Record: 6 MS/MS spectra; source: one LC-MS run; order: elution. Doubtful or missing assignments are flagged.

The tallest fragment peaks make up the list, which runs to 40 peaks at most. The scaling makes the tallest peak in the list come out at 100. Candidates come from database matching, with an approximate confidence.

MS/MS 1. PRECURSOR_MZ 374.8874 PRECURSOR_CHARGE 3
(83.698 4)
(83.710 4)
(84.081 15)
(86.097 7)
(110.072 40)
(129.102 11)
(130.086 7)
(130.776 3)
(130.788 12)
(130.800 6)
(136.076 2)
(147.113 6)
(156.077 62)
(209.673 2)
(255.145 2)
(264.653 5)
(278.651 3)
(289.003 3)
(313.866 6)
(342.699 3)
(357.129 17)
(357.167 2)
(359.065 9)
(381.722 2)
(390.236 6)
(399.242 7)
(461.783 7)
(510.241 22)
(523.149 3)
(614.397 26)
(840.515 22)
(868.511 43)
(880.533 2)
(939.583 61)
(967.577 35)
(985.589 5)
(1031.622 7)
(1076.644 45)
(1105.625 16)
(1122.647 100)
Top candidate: RRNEKIAVH, very high
Chemical formula: C47H83N19O13
Calculated mass: 1121.6418 Da
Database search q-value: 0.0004
Peak annotations:
84.081 → immonium K-NH3
86.097 → immonium L/I
110.072 → immonium H
156.077 → y1
255.145 → y2
278.651 → b4++
342.699 → b5++
390.236 → b6-H2O++
399.242 → b6++
840.515 → a7
868.511 → b7
939.583 → a8
967.577 → b8
1122.647 → precursor

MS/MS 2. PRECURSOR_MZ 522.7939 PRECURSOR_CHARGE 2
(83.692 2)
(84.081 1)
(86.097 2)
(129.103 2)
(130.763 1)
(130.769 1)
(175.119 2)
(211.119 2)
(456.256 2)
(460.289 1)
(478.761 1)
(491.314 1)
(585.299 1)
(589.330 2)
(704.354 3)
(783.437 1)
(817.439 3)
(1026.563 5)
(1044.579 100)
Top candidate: ARIDEVVSR, high
Chemical formula: C43H77N15O15
Calculated mass: 1043.5724 Da
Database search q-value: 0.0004
Peak annotations:
86.097 → immonium L/I
175.119 → y1
211.119 → b2-NH3
456.256 → b4
460.289 → y4
478.761 → y8-NH3++
585.299 → b5
589.330 → y5
704.354 → y6
783.437 → b7
817.439 → y7
1044.579 → precursor

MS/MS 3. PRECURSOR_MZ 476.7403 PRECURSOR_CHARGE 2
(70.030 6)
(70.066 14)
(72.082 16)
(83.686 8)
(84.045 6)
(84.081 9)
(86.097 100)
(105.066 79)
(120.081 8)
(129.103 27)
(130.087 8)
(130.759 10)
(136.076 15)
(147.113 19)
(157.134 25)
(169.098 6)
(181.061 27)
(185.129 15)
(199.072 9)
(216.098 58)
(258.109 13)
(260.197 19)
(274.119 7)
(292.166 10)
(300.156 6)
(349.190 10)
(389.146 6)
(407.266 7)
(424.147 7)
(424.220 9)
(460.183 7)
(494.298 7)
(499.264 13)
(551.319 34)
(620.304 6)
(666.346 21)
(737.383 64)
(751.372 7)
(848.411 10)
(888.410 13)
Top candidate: SQADGSFLK, very high
Chemical formula: C41H65N11O15
Calculated mass: 951.4662 Da
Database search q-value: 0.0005
Peak annotations:
84.045 → immonium Q-NH3
84.081 → immonium K-NH3
86.097 → immonium L/I
120.081 → immonium F
129.103 → y1-H2O
130.087 → y1-NH3
147.113 → y1
199.072 → b2-NH3
216.098 → b2
260.197 → y2
407.266 → y3
424.220 → y8-H2O++
494.298 → y4
551.319 → y5
666.346 → y6
737.383 → y7
848.411 → y8-NH3

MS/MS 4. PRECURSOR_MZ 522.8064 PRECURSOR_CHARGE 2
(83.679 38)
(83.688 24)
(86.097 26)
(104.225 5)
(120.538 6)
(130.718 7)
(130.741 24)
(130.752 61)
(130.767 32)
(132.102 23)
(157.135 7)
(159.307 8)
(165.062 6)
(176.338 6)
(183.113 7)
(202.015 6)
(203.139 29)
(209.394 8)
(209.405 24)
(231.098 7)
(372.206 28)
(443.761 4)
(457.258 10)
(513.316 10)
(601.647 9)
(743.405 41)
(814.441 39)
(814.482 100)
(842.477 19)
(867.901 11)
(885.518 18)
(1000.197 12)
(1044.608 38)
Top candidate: REKVTEVAL, high
Chemical formula: C45H81N13O15
Calculated mass: 1043.5975 Da
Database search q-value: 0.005
Peak annotations:
86.097 → immonium L/I
132.102 → y1
203.139 → y2
372.206 → b6++
457.258 → b8++
513.316 → b4
743.405 → b6
814.482 → a7
842.477 → b7
1044.608 → precursor

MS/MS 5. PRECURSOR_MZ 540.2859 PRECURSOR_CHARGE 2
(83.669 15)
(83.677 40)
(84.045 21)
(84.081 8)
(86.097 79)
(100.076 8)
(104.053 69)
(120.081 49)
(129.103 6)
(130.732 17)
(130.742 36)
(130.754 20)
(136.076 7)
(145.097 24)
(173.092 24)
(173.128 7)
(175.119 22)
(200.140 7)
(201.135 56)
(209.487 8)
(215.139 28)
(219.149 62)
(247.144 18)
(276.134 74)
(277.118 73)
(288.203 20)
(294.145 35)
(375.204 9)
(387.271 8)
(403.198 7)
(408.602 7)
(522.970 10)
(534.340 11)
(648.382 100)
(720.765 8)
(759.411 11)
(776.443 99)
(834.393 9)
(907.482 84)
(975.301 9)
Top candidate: unassigned

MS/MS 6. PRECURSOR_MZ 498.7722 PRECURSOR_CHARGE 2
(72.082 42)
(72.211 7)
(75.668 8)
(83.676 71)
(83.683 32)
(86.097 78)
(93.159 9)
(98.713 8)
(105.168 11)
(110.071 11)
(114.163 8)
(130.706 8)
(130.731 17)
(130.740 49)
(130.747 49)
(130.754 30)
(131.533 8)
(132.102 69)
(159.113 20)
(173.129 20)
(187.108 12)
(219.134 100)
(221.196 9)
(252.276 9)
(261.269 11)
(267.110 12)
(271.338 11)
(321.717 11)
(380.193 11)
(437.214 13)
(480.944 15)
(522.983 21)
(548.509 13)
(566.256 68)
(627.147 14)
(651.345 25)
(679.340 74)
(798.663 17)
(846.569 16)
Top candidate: LEHEGLVSL, high
Chemical formula: C44H73N11O15
Calculated mass: 995.5288 Da
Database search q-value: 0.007
Peak annotations:
72.082 → immonium V
86.097 → immonium L/I
110.071 → immonium H
132.102 → y1
159.113 → internal-VS-CO
187.108 → internal-VS
219.134 → y2
267.110 → internal-EH
380.193 → b3
437.214 → internal-HEGL
566.256 → b5
651.345 → a6
679.340 → b6

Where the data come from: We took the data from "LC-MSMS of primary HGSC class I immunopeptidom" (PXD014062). Taxonomy: Homo sapiens. Survey of the MHC class I immunopeptidome of primary high-grade serous ovarian cancer tumors to find tumor-specific antigens, including those from non-exonic and aberrantly expressed sequences. Each tumor was analysed separately, with some tumors injected twice; there are no treatment or control groups. Sample details: material: ovarian tumor tissue; clinical group: high-grade serous ovarian carcinoma; extract: MHC class I immunoprecipitated peptides (W6/32). Data were acquired on peptides that had not been treated with a protease. The data come from Q Exactive HF.